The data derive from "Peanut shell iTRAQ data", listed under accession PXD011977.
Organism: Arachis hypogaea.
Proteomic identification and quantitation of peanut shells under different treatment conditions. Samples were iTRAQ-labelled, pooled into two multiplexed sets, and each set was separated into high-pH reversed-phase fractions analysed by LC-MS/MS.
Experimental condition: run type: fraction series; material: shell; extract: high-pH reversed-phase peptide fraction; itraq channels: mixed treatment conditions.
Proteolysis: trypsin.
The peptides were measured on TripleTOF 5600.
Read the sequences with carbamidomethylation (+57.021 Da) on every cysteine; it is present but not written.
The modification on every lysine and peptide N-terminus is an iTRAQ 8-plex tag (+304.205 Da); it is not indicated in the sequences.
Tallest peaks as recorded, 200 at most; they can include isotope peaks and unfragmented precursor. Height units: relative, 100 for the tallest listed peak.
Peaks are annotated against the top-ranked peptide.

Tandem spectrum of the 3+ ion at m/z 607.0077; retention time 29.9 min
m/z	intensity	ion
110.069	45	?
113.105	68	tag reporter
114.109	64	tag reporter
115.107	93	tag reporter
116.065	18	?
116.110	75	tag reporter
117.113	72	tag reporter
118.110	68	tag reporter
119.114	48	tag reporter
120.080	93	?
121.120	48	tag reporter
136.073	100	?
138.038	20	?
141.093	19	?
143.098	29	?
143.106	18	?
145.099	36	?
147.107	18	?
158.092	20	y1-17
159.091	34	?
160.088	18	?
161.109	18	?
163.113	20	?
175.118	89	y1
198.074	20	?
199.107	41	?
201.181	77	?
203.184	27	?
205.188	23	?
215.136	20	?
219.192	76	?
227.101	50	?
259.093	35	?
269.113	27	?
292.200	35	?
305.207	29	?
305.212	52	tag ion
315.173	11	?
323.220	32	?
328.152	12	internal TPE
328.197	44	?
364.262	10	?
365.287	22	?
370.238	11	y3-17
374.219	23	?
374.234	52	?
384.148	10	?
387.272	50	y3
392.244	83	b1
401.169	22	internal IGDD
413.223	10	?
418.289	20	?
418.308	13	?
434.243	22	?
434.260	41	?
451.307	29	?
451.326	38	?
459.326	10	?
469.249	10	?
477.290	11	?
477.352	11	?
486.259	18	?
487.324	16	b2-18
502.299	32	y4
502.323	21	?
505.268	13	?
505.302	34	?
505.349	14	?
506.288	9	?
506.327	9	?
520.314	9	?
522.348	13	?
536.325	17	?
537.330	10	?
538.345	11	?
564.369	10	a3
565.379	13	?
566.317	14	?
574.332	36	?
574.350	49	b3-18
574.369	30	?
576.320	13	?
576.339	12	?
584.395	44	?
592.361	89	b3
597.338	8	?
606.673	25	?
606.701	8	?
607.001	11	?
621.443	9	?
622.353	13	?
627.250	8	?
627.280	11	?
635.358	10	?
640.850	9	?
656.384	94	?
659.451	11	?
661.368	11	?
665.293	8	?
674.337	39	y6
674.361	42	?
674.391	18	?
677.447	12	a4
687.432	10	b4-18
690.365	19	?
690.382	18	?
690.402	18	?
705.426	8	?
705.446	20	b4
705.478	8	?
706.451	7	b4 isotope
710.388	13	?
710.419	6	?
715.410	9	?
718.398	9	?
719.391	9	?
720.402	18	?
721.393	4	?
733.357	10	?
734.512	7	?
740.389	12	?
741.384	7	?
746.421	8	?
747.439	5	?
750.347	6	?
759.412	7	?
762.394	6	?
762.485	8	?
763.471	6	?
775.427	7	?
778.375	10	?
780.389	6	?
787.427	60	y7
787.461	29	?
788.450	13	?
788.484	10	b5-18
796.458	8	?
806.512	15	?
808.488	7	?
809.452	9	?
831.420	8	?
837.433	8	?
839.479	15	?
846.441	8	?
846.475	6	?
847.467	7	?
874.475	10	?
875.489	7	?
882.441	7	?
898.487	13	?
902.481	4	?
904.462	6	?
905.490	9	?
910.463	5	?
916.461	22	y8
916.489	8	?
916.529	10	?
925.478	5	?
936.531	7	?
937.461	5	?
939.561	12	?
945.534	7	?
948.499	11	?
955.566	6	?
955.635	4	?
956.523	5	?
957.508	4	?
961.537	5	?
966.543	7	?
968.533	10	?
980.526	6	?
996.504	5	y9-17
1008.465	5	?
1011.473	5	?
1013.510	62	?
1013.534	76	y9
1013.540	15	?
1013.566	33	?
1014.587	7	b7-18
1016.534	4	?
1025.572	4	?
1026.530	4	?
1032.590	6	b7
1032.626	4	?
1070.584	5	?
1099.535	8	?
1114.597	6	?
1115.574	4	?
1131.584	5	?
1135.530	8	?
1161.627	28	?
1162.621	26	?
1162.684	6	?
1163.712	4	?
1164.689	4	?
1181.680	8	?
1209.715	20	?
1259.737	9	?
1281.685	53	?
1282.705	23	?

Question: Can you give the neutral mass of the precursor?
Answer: A neutral mass of 1818.001 Da follows from (m/z − 1.00728) × 3.

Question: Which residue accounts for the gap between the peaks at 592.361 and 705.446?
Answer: Between the peaks lies a gap of 113.085, matching leucine or isoleucine (L/I), for which the residue mass is 113.084.

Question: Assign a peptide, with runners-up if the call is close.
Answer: SISITPEIGDDIVR
Conf.: 99%

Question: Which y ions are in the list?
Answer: y1, y3, y4, y6, y7, y8 and y9.

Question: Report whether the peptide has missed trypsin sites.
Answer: No missed cleavages.

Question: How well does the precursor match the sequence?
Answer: The m/z should be 607.0087 in theory, so the error is -1.6 ppm.